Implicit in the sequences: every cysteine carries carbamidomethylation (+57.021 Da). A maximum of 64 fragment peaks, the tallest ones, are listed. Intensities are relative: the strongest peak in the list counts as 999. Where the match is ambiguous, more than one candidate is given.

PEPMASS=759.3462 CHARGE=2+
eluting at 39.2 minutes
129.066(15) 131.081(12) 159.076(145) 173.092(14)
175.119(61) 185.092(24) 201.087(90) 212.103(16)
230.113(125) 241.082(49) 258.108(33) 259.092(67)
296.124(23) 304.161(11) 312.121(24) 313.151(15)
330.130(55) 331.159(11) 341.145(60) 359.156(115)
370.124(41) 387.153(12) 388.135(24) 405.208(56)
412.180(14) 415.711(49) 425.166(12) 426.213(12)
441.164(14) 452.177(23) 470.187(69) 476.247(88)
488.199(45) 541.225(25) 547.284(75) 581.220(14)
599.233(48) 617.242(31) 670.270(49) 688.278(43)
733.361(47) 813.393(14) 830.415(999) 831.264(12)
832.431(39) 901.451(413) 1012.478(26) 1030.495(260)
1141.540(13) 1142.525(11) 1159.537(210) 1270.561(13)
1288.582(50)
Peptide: TGAEEEAPWAATER
Match confidence: 99%
Molecular formula: C64H96N18O25
Calculated monoisotopic mass: 1516.6794 Da
Share of listed intensity explained: 94%
Cleavages seen: 12 of 13
Source protein: Malonyl-CoA-acyl carrier protein transacylase, mitochondrial (MCAT, Q8IVS2)
Protein positions: 43-56
Peak identities:
129.066(15) [internal-GA] 131.081(12) [a2] 159.076(145) [b2] 173.092(14) [internal-AT]
175.119(61) [y1] 185.092(24) [unknown] 201.087(90) [internal-AE] 212.103(16) [b3-H2O]
230.113(125) [b3] 241.082(49) [internal-EE-H2O] 258.108(33) [internal-GAE] 259.092(67) [internal-EE]
296.124(23) [unknown] 304.161(11) [y2] 312.121(24) [internal-AEE-H2O] 313.151(15) [unknown]
330.130(55) [internal-AEE] 331.159(11) [a4] 341.145(60) [b4-H2O] 359.156(115) [b4]
370.124(41) [internal-EEE-H2O] 387.153(12) [internal-GAEE] 388.135(24) [internal-EEE] 405.208(56) [y3]
412.180(14) [unknown] 415.711(49) [y7(2+)] 425.166(12) [unknown] 426.213(12) [internal-APWA]
441.164(14) [unknown] 452.177(23) [unknown] 470.187(69) [b5-H2O] 476.247(88) [y4]
488.199(45) [b5] 541.225(25) [unknown] 547.284(75) [y5] 581.220(14) [unknown]
599.233(48) [b6-H2O] 617.242(31) [b6] 670.270(49) [b7-H2O] 688.278(43) [b7]
733.361(47) [y6] 813.393(14) [y7-NH3] 830.415(999) [y7] 831.264(12) [unknown]
832.431(39) [unknown] 901.451(413) [y8] 1012.478(26) [y9-H2O] 1030.495(260) [y9]
1141.540(13) [unknown] 1142.525(11) [unknown] 1159.537(210) [y10] 1270.561(13) [y11-H2O]
1288.582(50) [y11]

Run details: Taxonomy: Homo sapiens. Fragmentation was carried out by HCD.